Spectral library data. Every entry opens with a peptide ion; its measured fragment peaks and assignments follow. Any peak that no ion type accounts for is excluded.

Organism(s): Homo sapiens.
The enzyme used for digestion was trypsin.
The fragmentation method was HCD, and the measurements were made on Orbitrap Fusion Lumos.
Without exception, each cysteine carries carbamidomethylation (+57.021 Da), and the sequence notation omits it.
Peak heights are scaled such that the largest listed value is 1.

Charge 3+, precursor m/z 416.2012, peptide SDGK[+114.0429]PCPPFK
  120.080 | 0.18 imm. F
  129.101 | 0.28 y1-18
  147.113 | 0.19 y1
  175.072 | 0.16 a2
  203.065 | 0.19 b2
  391.235 | 0.23 y3
  488.288 | 1.00 y4
  502.227 | 0.15 b4
  745.372 | 0.53 y6
P(correct): 99%